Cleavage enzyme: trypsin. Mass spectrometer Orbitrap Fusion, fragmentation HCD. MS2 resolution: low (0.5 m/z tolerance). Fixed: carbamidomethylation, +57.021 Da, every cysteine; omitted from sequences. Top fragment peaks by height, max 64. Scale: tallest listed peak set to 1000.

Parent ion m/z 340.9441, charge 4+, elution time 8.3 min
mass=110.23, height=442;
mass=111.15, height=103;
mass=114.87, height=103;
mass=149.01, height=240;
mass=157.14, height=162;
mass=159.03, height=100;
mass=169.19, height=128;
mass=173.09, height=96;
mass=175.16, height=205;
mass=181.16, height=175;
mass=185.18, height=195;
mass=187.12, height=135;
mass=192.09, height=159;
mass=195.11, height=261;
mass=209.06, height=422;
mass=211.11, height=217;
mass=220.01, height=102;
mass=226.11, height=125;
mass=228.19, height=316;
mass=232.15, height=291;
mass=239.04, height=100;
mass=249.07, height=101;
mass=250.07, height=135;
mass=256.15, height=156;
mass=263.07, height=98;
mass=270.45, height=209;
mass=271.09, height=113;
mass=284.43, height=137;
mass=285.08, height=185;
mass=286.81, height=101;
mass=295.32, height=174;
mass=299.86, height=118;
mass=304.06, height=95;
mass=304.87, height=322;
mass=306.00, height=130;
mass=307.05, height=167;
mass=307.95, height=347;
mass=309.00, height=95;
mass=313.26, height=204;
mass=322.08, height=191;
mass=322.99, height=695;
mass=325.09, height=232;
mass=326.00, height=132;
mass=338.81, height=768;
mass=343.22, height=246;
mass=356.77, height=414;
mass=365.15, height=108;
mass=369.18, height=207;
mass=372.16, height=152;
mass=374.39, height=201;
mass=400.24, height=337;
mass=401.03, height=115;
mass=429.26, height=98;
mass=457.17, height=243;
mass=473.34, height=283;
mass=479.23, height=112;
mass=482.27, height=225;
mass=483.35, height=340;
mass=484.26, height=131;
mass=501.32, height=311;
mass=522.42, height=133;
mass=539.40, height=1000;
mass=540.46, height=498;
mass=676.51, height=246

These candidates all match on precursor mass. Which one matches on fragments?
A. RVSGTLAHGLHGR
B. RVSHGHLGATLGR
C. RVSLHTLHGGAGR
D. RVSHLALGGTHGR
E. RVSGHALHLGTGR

Option A: RVSGTLAHGLHGR.

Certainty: 0.99
Annotation: 110.23 (imm. H), 157.14 (y1-H2O), 175.16 (y1), 228.19 (a2), 232.15 (y2), 256.15 (b2), 307.95 (b6++), 338.81 (y6++), 343.22 (b3 or b7++), 369.18 (y3), 374.39 (y7++), 400.24 (b4), 482.27 (y4), 501.32 (b5), 539.40 (y5)